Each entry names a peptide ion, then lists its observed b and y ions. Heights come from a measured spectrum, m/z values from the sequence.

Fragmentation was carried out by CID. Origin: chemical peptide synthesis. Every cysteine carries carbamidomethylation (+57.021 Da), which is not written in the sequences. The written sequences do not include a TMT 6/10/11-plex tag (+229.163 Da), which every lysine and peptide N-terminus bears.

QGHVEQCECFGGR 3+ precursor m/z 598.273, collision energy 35
175.119 4 y1
232.140 4 y2
276.658 53 b3^2
289.162 28 y3
298.634 2 y5^2
326.192 31 b4^2
358.229 9 b1
390.714 79 b5^2
415.250 15 b2
436.230 24 y4
443.171 10 y7^2
454.743 69 b6^2
507.200 13 y8^2
534.758 29 b7^2
552.309 100 b3
571.721 18 y9^2
621.255 14 y10^2
651.378 41 b4
679.295 17 b9^2
689.785 3 y11^2
718.296 8 y12^2
725.304 43 y6
752.829 8 b10^2
780.420 31 b5
781.340 14 b11^2
809.851 13 b12^2
885.334 67 y7
908.479 11 b6
1013.393 43 y8
1142.435 31 y9
1197.552 1 b8
1241.504 6 y10

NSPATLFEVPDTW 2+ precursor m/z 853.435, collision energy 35
306.145 3 y2
518.225 66 y4
599.335 3 b4
617.293 13 y5
700.383 2 b5
746.336 5 y6
813.467 11 b6
893.404 8 y7
960.535 8 b7
1006.488 1 y8
1089.578 13 b8
1107.536 1 y9
1188.646 100 b9

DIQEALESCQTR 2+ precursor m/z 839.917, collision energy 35
276.167 2 y2
345.197 69 b1
404.225 3 y3
458.281 31 b2
547.251 4 y9^2
564.256 9 y4
586.340 47 b3
651.288 100 y5
715.382 75 b4
780.331 33 y6
786.419 64 b5
893.415 29 y7
899.504 51 b6
964.452 67 y8
1028.546 90 b7
1093.494 37 y9
1115.578 17 b8
1221.553 42 y10
1275.609 5 b9
1334.637 44 y11
1403.667 7 b10
1504.715 11 b11

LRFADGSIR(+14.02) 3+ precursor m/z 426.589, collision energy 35
151.613 4 y2^2
189.135 18 y1
195.129 2 y3^2
250.181 17 b2^2
302.219 5 y2
316.672 19 y6^2
323.716 3 b3^2
343.254 5 b1
359.234 6 b4^2
389.251 14 y3
390.206 2 y7^2
416.748 100 b5^2
445.258 4 b6^2
446.272 80 y4
468.257 2 y8^2
488.774 22 b7^2
545.316 31 b8^2
561.299 59 y5
632.336 8 y6
779.405 5 y7
935.506 3 y8
976.541 5 b7

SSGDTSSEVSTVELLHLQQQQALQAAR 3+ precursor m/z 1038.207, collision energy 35
317.202 7 b1
379.219 2 y7^2
404.234 3 b2
445.252 14 y4
461.256 2 b3
507.278 2 y9^2
558.336 14 y5
576.283 38 b4
627.849 1 y11^2
629.373 21 y6
677.330 7 b5
696.379 50 y12^2
752.921 9 y13^2
757.432 26 y7
764.362 15 b6
809.463 10 y14^2
851.394 10 b7
873.984 4 y15^2
885.490 36 y8
923.518 4 y16^2
929.965 80 b16^2
974.042 7 y17^2
980.437 42 b8
986.507 61 b17^2
1013.549 50 y9
1017.558 19 y18^2
1050.536 19 b18^2
1067.092 7 y19^2
1079.505 46 b9
1114.566 33 b19^2
1131.614 2 y20^2
1141.607 100 y10
1166.537 15 b10
1175.130 2 y21^2
1178.595 32 b20^2
1218.646 3 y22^2
1242.624 32 b21^2
1254.691 92 y11
1267.585 11 b11
1269.170 52 y23^2
1278.143 28 b22^2
1326.683 2 y24^2
1334.685 44 b23^2
1355.194 4 y25^2
1366.654 11 b12
1391.750 89 y12
1398.710 37 y26^2
1434.233 21 b25^2
1469.751 15 b26^2
1495.696 23 b13
1504.834 26 y13
1608.780 26 b14
1617.918 6 y14
1721.864 43 b15
1746.961 10 y15
1858.923 2 b16

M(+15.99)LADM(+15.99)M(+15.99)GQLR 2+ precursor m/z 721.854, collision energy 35
377.206 7 b1
490.290 7 b2
676.354 100 b4
767.354 71 y6
953.418 7 y8
1066.502 7 y9
1268.589 7 b9

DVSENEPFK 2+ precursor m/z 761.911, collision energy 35
345.197 26 b1
375.223 2 y4^2
376.276 18 y1
444.266 16 b2
523.344 4 y2
531.298 8 b3
620.397 100 y3
660.340 25 b4
749.440 8 y4
774.383 18 b5
863.482 25 y5
903.426 81 b6
992.525 11 y6
1000.478 3 b7
1079.557 32 y7
1147.547 10 b8
1178.625 16 y8

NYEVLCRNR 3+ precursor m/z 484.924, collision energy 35
175.119 22 y1
223.135 1 y3^2
289.162 4 y2
303.150 2 y4^2
344.213 8 b1
359.693 7 y5^2
409.227 63 y6^2
445.263 11 y3
473.748 100 y7^2
507.276 14 b2
555.280 19 y8^2
582.805 17 b7^2
605.294 7 y4
636.319 66 b3
639.827 97 b8^2
718.378 5 y5
735.387 19 b4
848.472 5 b5
1008.502 1 b6

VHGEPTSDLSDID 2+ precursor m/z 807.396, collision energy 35
329.239 1 b1
466.298 3 b2
526.764 14 b8^2
562.272 1 y5
583.306 9 b9^2
626.822 6 b10^2
652.362 15 b4
684.336 100 b11^2
740.878 29 b12^2
850.462 1 b6
937.494 1 b7
962.431 6 y9
1052.521 4 b8
1148.495 1 y11
1165.605 4 b9
1367.664 1 b11

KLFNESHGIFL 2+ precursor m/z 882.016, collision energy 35
532.264 2 y9^2
545.837 9 b5^2
586.335 5 y5
587.428 6 b1
588.806 1 y10^2
589.353 10 b6^2
657.882 28 b7^2
673.367 5 y6
686.393 95 b8^2
700.512 3 b2
742.935 100 b9^2
802.409 16 y7
816.469 93 b10^2
847.581 4 b3
916.452 2 y8
961.624 5 b4
1063.521 2 y9
1090.666 16 b5
1176.605 4 y10
1177.698 15 b6
1314.757 2 b7

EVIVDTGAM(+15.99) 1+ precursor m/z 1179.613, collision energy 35
359.213 7 b1
458.281 17 b2
571.365 32 b3
670.434 34 b4
785.461 100 b5
886.508 26 b6
943.530 26 b7
1014.567 70 b8

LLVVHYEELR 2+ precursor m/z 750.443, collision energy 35
288.203 54 y2
343.254 65 b1
396.271 27 b5^2
417.246 19 y3
423.709 1 y6^2
456.338 90 b2
473.243 3 y7^2
477.802 14 b6^2
542.324 25 b7^2
546.288 9 y4
555.407 100 b3
579.319 4 y9^2
606.845 81 b8^2
654.475 94 b4
663.387 29 b9^2
709.352 33 y5
791.534 40 b5
846.410 78 y6
945.479 98 y7
954.597 22 b6
1044.547 78 y8
1083.640 31 b7
1157.631 92 y9
1212.683 59 b8
1325.767 17 b9

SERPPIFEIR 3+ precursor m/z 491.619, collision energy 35
175.119 5 y1
288.203 59 y2
301.677 8 b3^2
317.202 1 b1
387.729 2 y6^2
417.246 1 y3
436.255 10 y7^2
446.245 4 b2
455.271 3 b6^2
514.306 1 y8^2
528.806 9 b7^2
564.314 10 y4
578.827 17 y9^2
593.327 100 b8^2
602.346 4 b3
649.869 15 b9^2
677.398 2 y5
774.451 4 y6
871.504 7 y7

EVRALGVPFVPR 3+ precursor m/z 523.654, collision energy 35
175.119 13 y1
186.124 1 y3^2
259.658 1 y4^2
272.172 10 y2
307.695 55 b3^2
343.213 10 b4^2
357.719 9 y6^2
359.213 38 b1
371.240 11 y3
386.229 7 y7^2
399.755 4 b5^2
428.266 27 b6^2
442.771 6 y8^2
458.281 13 b2
477.800 44 b7^2
518.309 25 y4
556.340 6 y10^2
599.861 58 b9^2
605.875 73 y11^2
614.382 9 b3
615.361 100 y5
649.395 75 b10^2
685.419 2 b4
697.922 46 b11^2
714.430 5 y6
771.451 12 y7
798.503 4 b5
855.525 4 b6
884.535 5 y8
954.593 11 b7
955.572 13 y9
1198.715 3 b9